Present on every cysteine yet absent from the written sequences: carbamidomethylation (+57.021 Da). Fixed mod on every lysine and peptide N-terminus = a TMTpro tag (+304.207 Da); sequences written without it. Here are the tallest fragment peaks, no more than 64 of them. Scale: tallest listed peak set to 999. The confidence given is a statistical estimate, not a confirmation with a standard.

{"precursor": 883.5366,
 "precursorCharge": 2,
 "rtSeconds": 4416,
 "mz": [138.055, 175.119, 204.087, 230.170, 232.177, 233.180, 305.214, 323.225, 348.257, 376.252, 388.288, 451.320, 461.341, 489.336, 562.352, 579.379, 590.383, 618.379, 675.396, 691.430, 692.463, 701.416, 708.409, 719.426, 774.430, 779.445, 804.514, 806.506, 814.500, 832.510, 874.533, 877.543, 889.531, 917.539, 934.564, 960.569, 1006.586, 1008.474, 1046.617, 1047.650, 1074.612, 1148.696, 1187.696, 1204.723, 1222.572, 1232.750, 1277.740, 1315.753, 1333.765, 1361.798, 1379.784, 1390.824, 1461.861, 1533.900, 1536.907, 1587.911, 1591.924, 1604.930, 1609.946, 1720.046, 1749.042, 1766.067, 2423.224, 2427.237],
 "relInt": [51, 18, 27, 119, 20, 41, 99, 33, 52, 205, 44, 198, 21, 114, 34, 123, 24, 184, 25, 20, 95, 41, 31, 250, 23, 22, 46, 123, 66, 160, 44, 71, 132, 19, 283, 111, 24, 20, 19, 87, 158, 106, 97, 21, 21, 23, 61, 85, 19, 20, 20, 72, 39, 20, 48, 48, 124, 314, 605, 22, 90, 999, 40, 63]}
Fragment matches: y_1 (451.320); y_2 (579.379); y_3 (692.463); y_4 (806.506); y_5 (877.543); y_6 (934.564); y_7 (1047.650); y_8 (1148.696); y_9 (1277.740); y_10 (1390.824); b_1 (376.252); b_2 (489.336); b_3 (618.379); b_4 (719.426); b_5 (832.510); b_6 (889.531); b_7 (960.569); b_8 (1074.612); b_9 (1187.696); b_10 (1315.753); y_2-NH3 (562.352); y_6-NH3 (917.539); b_4-H2O (701.416); b_5-H2O (814.500); a_1 (348.257); a_2 (461.341); a_3 (590.383); a_4 (691.430); a_5 (804.514); a_8 (1046.617); prec-H2O++ (874.533); prec (1766.067); intact tag (305.214)
Assignment: ALETIGANLQK [high, 99%]
Modified residues: only the fixed ones
Chemical formula: C66[13C]14H138N16[15N]4O23
Theoretical neutral mass: 1765.0595 Da
Measured neutral mass: 1765.059 Da

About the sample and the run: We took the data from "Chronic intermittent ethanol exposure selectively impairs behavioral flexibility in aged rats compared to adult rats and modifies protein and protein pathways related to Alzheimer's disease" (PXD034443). The sample comes from Rattus norvegicus. Sample details: material: hippocampus; time: young adult (8 weeks old at start); tmt mix: ethanol gavage and water gavage rats; fraction: 11. Digestion was done with trypsin. The mass spectrometer was Q Exactive HF.